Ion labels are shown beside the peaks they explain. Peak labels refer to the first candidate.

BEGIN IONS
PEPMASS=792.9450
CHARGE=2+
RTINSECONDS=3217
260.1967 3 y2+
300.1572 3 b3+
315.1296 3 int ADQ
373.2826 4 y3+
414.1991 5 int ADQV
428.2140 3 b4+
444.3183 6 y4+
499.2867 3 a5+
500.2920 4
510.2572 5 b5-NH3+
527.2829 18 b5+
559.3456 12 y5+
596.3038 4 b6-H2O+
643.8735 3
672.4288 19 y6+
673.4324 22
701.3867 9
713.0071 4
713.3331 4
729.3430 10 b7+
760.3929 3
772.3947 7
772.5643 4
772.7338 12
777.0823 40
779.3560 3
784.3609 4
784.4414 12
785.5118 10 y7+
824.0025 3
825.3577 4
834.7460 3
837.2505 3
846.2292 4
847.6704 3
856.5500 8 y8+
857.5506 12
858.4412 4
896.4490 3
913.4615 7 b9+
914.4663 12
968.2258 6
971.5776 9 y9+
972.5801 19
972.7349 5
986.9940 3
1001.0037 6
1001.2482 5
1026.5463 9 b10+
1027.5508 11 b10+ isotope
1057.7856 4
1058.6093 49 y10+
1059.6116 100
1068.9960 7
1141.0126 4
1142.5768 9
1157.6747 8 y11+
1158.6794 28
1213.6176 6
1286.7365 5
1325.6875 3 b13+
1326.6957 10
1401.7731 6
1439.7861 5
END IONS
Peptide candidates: {"IADQVSDAILDAILK": "almost certain, 99%"}
Modifications: none
Error: -1.0 ppm
Intensity explained: 34%
Bonds covered: 11 of 14
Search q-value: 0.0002
Measured neutral mass: 1583.875 Da

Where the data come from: This sample is of Staphylococcus aureus origin. Experimental condition: strain: USA300 JE2; material: cells; medium: tryptic soy agar with 100 mM MgCl2; time: 24 h growth; extract: streptavidin enrichment of probe-labelled proteins. Cleavage enzyme: trypsin. MS2 spectra: CID, acquired on LTQ Orbitrap.